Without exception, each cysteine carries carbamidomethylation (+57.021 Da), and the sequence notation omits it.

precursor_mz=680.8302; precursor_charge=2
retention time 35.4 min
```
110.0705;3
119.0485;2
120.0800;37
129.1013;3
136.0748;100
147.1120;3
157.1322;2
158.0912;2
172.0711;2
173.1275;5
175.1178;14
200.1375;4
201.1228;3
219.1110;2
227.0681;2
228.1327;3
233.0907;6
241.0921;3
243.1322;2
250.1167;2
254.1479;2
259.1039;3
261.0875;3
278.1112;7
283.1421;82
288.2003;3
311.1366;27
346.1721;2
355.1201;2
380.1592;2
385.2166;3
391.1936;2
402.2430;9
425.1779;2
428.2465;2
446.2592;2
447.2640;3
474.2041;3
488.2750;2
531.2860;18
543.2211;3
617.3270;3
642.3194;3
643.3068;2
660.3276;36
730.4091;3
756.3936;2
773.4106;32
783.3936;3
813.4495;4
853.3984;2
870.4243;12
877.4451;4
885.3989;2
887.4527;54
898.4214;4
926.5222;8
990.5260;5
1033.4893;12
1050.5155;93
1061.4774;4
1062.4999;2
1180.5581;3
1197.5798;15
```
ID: YFYNLEENLR
P(correct): 99%
Monoisotopic mass: 1359.6459 Da | Explained intensity: 84% | Bond coverage: 9 of 9 | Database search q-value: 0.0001 | Measured neutral mass: 1359.646 Da | Order taken from the database: none
Annotation:
```
110.0705;3 "n/a"
119.0485;2 "n/a"
120.0800;37 "immonium F"
129.1013;3 "n/a"
136.0748;100 "immonium Y"
147.1120;3 "n/a"
157.1322;2 "n/a"
158.0912;2 "y1-NH3"
172.0711;2 "n/a"
173.1275;5 "n/a"
175.1178;14 "y1"
200.1375;4 "internal NL-CO"
201.1228;3 "n/a"
219.1110;2 "n/a"
227.0681;2 "n/a"
228.1327;3 "internal NL"
233.0907;6 "n/a"
241.0921;3 "n/a"
243.1322;2 "internal LE"
250.1167;2 "internal YN-CO"
254.1479;2 "n/a"
259.1039;3 "n/a"
261.0875;3 "n/a"
278.1112;7 "internal YN"
283.1421;82 "a2"
288.2003;3 "y2"
311.1366;27 "b2"
346.1721;2 "n/a"
355.1201;2 "n/a"
380.1592;2 "n/a"
385.2166;3 "y3-NH3"
391.1936;2 "internal YNL"
402.2430;9 "y3"
425.1779;2 "internal FYN"
428.2465;2 "n/a"
446.2592;2 "n/a"
447.2640;3 "n/a"
474.2041;3 "b3"
488.2750;2 "n/a"
531.2860;18 "y4"
543.2211;3 "n/a"
617.3270;3 "n/a"
642.3194;3 "y5-H2O"
643.3068;2 "y5-NH3"
660.3276;36 "y5"
730.4091;3 "n/a"
756.3936;2 "n/a"
773.4106;32 "y6"
783.3936;3 "n/a"
813.4495;4 "n/a"
853.3984;2 "n/a"
870.4243;12 "y7-NH3"
877.4451;4 "n/a"
885.3989;2 "n/a"
887.4527;54 "y7"
898.4214;4 "n/a"
926.5222;8 "n/a"
990.5260;5 "n/a"
1033.4893;12 "y8-NH3"
1050.5155;93 "y8"
1061.4774;4 "n/a"
1062.4999;2 "n/a"
1180.5581;3 "y9-NH3"
1197.5798;15 "y9"
```

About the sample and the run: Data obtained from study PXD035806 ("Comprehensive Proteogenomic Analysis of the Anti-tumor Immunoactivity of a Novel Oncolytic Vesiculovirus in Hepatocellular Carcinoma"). The analysed material came from Mus musculus. The sample: extract: FFPE tissue, SDS lysis, FASP trypsin digestion. Proteolytic enzyme: trypsin. The experiment used Orbitrap Exploris 480 as its mass spectrometer.